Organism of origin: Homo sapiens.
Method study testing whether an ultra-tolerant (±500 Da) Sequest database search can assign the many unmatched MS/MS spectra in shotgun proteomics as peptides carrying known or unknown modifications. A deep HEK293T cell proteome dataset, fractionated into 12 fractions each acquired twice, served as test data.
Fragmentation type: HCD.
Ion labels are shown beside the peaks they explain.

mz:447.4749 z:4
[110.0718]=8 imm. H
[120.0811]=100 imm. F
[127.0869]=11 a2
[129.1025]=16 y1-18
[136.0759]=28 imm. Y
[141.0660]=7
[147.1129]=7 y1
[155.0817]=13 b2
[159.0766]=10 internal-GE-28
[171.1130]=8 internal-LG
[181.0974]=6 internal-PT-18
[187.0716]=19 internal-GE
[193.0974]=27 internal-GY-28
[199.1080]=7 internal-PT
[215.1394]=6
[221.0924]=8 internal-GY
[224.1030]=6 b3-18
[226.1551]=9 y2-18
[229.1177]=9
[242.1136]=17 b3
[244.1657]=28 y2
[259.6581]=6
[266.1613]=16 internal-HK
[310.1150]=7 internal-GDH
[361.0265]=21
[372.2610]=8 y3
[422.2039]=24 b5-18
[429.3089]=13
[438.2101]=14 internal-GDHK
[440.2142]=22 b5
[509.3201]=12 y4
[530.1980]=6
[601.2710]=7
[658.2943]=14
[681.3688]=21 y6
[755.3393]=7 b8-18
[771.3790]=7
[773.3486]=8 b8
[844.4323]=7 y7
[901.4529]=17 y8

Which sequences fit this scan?
* GPSPTFGELGYGDHKPK (near certain)

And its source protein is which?
Protein RCC2 (RCC2, Q9P258), residues 454 to 470.

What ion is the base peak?
What appears at m/z 120.0811 is imm. F, namely the immonium ion of phenylalanine.

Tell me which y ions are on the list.
y1, y2, y3, y4, y6, y7 and y8.